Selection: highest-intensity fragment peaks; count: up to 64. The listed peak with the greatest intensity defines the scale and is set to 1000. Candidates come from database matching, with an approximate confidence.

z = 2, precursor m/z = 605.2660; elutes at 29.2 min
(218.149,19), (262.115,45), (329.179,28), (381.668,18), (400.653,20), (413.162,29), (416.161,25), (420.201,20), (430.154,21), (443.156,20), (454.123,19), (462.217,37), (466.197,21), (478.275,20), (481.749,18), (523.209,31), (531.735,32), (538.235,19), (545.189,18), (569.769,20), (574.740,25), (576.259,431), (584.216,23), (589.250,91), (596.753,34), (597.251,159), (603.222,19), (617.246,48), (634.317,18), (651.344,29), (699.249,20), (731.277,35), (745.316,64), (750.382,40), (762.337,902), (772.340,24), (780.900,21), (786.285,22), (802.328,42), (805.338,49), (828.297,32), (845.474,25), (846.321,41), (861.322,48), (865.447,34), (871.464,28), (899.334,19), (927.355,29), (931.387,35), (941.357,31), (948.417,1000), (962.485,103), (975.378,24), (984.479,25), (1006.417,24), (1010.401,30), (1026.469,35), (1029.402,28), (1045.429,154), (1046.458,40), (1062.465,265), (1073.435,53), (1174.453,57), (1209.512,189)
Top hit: FNWWNDEAK - very high
Mods: none; Chemical formula: C57H72N14O16; Mass error: -6.3 ppm; Explained intensity: 62%; Bonds covered: 6 of 8; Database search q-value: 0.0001; Taxon: Periconia digitata; Residues whose order the peaks leave open: D6-E7, A8-K9
Peak annotations:
(218.149,19) y2, (262.115,45) b2, (329.179,28) y3-H2O, (381.668,18) y6^2, (400.653,20) unknown, (413.162,29) unknown, (416.161,25) unknown, (420.201,20) a3, (430.154,21) NDEA internal, (443.156,20) unknown, (454.123,19) unknown, (462.217,37) y4, (466.197,21) y7-NH3^2, (478.275,20) unknown, (481.749,18) unknown, (523.209,31) unknown, (531.735,32) y8^2, (538.235,19) unknown, (545.189,18) unknown, (569.769,20) unknown, (574.740,25) unknown, (576.259,431) y5, (584.216,23) unknown, (589.250,91) unknown, (596.753,34) parent-NH3^2, (597.251,159) unknown, (603.222,19) unknown, (617.246,48) b4-NH3, (634.317,18) unknown, (651.344,29) unknown, (699.249,20) unknown, (731.277,35) unknown, (745.316,64) y6-NH3, (750.382,40) unknown, (762.337,902) y6, (772.340,24) unknown, (780.900,21) unknown, (786.285,22) unknown, (802.328,42) unknown, (805.338,49) unknown, (828.297,32) unknown, (845.474,25) unknown, (846.321,41) b6-NH3, (861.322,48) unknown, (865.447,34) unknown, (871.464,28) unknown, (899.334,19) unknown, (927.355,29) unknown, (931.387,35) y7-NH3, (941.357,31) unknown, (948.417,1000) y7, (962.485,103) unknown, (975.378,24) unknown, (984.479,25) unknown, (1006.417,24) unknown, (1010.401,30) unknown, (1026.469,35) unknown, (1029.402,28) unknown, (1045.429,154) unknown, (1046.458,40) unknown, (1062.465,265) y8, (1073.435,53) unknown, (1174.453,57) unknown, (1209.512,189) unknown

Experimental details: The sample was taken from Periconia digitata. Recorded for this sample: strain: Y3 (CNCM I-4278); material: mycelium. Proteins were digested with trypsin. Mass spectrometer: timsTOF Pro.